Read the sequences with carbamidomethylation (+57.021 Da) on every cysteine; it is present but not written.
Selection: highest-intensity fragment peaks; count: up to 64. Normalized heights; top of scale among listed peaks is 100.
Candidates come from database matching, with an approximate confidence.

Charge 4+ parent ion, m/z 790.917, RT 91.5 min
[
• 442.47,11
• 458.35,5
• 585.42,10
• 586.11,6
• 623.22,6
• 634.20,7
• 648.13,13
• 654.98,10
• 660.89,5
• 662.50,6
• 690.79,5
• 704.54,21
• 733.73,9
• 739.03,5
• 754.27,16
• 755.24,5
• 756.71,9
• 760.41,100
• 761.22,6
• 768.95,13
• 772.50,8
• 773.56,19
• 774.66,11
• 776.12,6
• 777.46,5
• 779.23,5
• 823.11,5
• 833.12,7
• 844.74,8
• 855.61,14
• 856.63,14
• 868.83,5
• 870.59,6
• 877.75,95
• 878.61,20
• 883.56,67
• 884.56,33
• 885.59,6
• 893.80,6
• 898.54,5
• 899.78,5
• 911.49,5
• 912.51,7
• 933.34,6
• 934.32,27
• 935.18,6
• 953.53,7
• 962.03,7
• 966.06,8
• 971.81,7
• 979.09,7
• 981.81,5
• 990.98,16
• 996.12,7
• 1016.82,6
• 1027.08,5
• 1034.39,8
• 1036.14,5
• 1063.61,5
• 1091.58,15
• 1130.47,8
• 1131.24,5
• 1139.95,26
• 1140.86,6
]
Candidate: FGRPYYVPNSLLPAYVNLVDATTIALVR with a calcium ion in place of two protons (+37.947 Da) (unlocalised) (40%)
Neutral mass: 3159.639 Da
Interpreted peaks:
442.47 b7²⁺
648.13 b11²⁺
704.54 b12²⁺
773.56 y7
774.66 y7 M+1
844.74 y8
855.61 a7
877.75 y16²⁺
883.56 b7
884.56 b7 M+1
934.32 y17²⁺
990.98 y18²⁺
1034.39 y19²⁺
1091.58 y20²⁺
1139.95 y21²⁺

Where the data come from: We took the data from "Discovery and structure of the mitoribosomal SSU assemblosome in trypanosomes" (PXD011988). Organism of origin: Trypanosoma brucei brucei TREU927. Digestion of the proteins employed trypsin. The instrument used was LTQ Orbitrap Elite. Expect fragment mass errors of up to 0.5 m/z.